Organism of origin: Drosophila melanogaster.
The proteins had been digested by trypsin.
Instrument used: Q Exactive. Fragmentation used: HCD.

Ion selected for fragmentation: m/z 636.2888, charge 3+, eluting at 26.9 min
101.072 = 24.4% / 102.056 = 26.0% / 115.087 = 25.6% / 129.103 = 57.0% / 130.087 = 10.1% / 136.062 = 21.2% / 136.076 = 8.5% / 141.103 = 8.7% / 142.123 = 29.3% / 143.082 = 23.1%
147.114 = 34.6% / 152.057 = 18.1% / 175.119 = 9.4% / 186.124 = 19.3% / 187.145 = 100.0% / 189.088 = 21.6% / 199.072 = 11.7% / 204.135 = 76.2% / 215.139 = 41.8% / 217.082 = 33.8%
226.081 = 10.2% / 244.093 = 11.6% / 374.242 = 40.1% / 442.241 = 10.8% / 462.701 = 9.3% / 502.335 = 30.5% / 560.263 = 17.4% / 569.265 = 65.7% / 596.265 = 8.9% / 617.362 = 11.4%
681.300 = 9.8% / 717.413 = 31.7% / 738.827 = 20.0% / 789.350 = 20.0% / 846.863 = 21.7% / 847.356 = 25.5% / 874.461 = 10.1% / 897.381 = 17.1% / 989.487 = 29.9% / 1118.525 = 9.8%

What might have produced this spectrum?
1. ITDTDNEEDEQDKGIGK, firm, 99%

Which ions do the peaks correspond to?
a2: 187.145
y2: 204.135
y1-H2O: 129.103
b2: 215.139
y4: 374.242
y1: 147.114
int(TD): 217.082
y5: 502.335
y9: 989.487
imm E: 102.056
imm Q: 101.072
y15^2+: 846.863
int(TD-CO): 189.088
y13^2+: 738.827
y14^2+: 789.350
y2-H2O: 186.124
y16^2+: 897.381
int(TD-H2O): 199.072
int(NE): 244.093
y6: 617.362
int(NE-H2O): 226.081
y8: 874.461
y1-NH3: 130.087
y10: 1118.525

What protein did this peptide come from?
Uncharacterized protein, isoform B (Dmel\CG9915, A8JV07), residues 484 to 500; it is shared, with other genes numbering 2.

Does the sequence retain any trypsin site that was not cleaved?
1 (after K13).

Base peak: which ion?
The peak at m/z 187.145 is the ion a2, which here means the first 2 residues (IT), charge 1+, minus CO.

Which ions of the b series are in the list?
b2.